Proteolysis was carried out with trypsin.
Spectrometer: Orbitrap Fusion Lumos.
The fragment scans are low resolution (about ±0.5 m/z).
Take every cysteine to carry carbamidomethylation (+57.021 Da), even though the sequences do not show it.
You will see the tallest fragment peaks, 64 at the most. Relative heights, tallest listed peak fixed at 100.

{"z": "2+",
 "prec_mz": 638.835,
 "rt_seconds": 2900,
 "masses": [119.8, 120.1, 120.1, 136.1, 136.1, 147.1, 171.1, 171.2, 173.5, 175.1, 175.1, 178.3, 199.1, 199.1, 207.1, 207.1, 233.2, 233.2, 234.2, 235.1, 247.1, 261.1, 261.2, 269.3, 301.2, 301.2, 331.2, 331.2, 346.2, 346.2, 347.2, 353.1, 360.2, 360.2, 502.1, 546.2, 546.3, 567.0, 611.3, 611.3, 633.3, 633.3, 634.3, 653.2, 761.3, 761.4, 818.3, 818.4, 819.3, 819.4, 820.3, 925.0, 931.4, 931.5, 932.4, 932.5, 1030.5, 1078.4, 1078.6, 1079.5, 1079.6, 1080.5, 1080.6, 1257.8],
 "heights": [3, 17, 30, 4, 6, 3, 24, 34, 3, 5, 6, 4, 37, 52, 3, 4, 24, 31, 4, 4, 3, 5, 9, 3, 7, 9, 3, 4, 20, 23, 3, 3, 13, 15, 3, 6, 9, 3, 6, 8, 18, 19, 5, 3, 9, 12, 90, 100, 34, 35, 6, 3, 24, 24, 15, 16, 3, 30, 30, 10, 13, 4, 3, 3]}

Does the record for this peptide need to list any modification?
Nope.

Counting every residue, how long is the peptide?
The peptide is 12 residues long.

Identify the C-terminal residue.
Arginine [R].

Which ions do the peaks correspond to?
175.1 is y1 +R | 360.2 is y3 +NA | 546.3 is y5 +AD | 633.3 is y6 +S | 761.4 is y7 +Q | 818.4 is y8 +G | 931.5 is y9 +I | 1078.6 is y10 +F | 199.1 is b2 +VV | 346.2 is b3 +F | 171.2 is a2 | 120.1 is Imm-F | 634.3 is y6 isotope | 819.3 is y8 isotope | 932.4 is y9 isotope | 1079.5 is y10 isotope

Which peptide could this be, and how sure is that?
* VVFIGQSADNAR (confidence 0.99)

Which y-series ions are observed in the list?
y1, y3, y5, y6, y7, y8, y9 and y10.

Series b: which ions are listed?
b2 and b3.

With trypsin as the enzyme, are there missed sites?
None present.